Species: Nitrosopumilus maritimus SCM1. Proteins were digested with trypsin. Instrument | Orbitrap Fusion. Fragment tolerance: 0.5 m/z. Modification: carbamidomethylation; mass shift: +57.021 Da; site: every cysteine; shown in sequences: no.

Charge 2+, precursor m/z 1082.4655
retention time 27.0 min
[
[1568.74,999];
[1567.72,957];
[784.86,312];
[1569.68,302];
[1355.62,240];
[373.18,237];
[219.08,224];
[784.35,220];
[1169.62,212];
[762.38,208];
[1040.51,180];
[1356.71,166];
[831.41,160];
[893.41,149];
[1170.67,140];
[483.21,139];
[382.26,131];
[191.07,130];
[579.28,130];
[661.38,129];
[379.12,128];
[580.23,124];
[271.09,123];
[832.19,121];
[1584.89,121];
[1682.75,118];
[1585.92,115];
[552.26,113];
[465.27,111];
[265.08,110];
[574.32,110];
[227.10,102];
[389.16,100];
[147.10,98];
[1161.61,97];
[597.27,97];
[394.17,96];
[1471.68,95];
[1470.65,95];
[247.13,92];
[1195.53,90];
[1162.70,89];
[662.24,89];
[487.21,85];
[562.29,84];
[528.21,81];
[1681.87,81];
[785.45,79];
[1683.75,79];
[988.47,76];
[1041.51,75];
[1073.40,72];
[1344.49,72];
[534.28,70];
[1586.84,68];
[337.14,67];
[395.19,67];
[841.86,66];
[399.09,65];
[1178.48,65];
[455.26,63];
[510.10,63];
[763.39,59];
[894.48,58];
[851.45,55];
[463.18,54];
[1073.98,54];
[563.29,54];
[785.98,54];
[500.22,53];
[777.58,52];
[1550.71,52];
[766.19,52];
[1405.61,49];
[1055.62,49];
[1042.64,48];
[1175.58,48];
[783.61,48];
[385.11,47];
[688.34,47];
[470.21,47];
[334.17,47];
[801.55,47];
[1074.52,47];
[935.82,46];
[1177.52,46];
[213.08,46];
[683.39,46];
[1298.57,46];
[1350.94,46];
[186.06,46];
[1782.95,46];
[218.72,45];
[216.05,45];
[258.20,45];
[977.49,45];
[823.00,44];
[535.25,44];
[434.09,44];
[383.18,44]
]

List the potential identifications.
AFYTNPDGEEFMTSSNPEK
ID confidence: very strong, 99%

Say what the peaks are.
m/z 147.10: y1 +K
m/z 373.18: y3 +PE
m/z 487.21: y4 +N
m/z 574.32: y5 +S
m/z 661.38: y6 +S
m/z 762.38: y7 +T
m/z 893.41: y8 +M
m/z 1040.51: y9 +F
m/z 1169.62: y10 +E
m/z 1298.57: y11 +E
m/z 1355.62: y12 +G
m/z 1470.65: y13 +D
m/z 1567.72: y14 +P
m/z 784.35: y14 2+
m/z 1681.87: y15 +N
m/z 219.08: b2 +AF
m/z 382.26: b3 +Y
m/z 483.21: b4 +T
m/z 597.27: b5 +N
m/z 258.20: y2-H2O
m/z 470.21: y4-NH3
m/z 1550.71: y14-NH3
m/z 465.27: b4-H2O
m/z 579.28: b5-H2O
m/z 977.49: b9-H2O
m/z 191.07: a2
m/z 455.26: a4
m/z 383.18: b3 isotope
m/z 763.39: y7 isotope
m/z 894.48: y8 isotope
m/z 1041.51: y9 isotope
m/z 1170.67: y10 isotope
m/z 1356.71: y12 isotope
m/z 1471.68: y13 isotope
m/z 1568.74: y14 isotope

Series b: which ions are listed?
b2, b3, b4 and b5.

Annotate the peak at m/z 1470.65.
Ion: y13. m/z: 1470.65. Corresponds to the last 13 residues (DGEEFMTSSNPEK), charge 1+.

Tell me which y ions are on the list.
y1, y3, y4, y5, y6, y7, y8, y9, y10, y11, y12, y13, y14 and y15.

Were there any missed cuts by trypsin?
No.